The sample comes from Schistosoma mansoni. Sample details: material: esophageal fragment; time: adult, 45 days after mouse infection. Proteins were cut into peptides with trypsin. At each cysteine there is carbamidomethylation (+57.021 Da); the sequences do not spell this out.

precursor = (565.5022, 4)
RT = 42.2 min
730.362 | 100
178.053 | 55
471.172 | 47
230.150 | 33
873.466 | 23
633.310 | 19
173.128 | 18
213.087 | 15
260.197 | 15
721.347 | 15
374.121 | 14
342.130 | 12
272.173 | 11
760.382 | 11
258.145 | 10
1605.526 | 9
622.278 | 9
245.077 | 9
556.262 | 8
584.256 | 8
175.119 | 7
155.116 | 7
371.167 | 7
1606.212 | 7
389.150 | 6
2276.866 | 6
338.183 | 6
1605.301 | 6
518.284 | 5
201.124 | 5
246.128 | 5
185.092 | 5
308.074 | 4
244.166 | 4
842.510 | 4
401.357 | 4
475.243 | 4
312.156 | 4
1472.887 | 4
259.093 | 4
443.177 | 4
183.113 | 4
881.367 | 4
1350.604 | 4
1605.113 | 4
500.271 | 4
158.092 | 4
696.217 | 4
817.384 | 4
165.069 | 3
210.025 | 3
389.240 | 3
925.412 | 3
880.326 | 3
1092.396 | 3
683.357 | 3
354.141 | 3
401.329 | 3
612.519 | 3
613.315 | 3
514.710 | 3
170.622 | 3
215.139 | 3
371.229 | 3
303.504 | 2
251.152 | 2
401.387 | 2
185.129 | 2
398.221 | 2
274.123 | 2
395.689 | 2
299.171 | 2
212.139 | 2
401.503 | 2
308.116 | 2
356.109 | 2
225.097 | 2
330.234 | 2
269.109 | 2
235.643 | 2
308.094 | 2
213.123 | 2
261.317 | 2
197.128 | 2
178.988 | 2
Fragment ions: {"y2 +IK": 260.197, "y3 +E": 389.240, "y4 +E": 518.284, "y5 +D": 633.310, "y6 +P": 730.362, "b2 +SI": 201.124, "b3 +H": 338.183, "b4 +H": 475.243, "b5 +M(+15.99)": 622.278, "b6 +V": 721.347, "b8^2 +CM(+15.99)": 514.710, "y3-18": 371.229, "y4-18": 500.271, "b2-18": 183.113, "b7-64": 817.384, "a2": 173.128, "int PDE": 342.130, "int DEE-18": 356.109, "int DEE": 374.121, "int CLD": 389.150, "int PDEE": 471.172, "int PDEEI": 584.256}
Potential peptides:
- SIHHM(+15.99)VCM(+15.99)CLDIPDEEIK | 0.99
Modified residues: oxidation on M5 and oxidation on M8 | Elemental formula: C93H151N25O32S4 | Precursor mass error: -1.9 ppm | Bond coverage: 11 of 17 | Order not shown by the fragments: S1-I2, C7-M8, C9-I12, I17-K18